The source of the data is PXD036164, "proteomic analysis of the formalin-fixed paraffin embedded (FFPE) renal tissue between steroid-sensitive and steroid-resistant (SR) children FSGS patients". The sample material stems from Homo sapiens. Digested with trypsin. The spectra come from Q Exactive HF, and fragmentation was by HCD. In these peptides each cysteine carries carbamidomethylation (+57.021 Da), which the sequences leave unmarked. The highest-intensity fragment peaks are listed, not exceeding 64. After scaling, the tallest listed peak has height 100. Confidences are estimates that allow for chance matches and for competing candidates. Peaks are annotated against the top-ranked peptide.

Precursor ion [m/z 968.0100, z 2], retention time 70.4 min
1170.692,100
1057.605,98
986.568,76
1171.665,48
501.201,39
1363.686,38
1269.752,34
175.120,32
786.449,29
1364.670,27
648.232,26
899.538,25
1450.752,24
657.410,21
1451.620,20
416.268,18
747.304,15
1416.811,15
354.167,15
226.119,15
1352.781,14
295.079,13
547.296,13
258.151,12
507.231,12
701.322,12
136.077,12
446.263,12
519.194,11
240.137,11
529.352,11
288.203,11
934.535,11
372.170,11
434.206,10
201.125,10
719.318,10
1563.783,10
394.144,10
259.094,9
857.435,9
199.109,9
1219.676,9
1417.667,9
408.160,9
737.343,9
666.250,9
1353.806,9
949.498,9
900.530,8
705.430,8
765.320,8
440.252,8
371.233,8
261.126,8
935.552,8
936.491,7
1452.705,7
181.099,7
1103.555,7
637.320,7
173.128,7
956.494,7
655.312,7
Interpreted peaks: 175.120 y1 +R | 288.203 y2 +I | 416.268 y3 +Q | 529.352 y4 +L | 657.410 y5 +Q | 786.449 y6 +E | 899.538 y7 +L | 986.568 y8 +S | 1057.605 y9 +A | 1170.692 y10 +L | 1269.752 y11 +V | 1416.811 y12 +M(ox) | 259.094 b2 +EE | 666.250 b5 +LM(ox)M(ox) | 765.320 b6 +V | 354.167 b3-H2O | 501.201 b4-H2O | 648.232 b5-H2O | 701.322 b6-CH4SO | 747.304 b6-H2O | 173.128 SL-CO internal | 201.125 SL internal | 261.126 LM(ox) internal | 295.079 M(ox)M(ox) internal | 371.233 VLAS internal | 507.231 LM(ox)M(ox)V internal
Suggested sequence: EELM(ox)M(ox)VLASLEQLQIR, 99%
PTMs: oxidation on M4 and oxidation on M5
Precursor error: +10.4 ppm
Explained intensity: 58%
Neutral mass: 1934.005 Da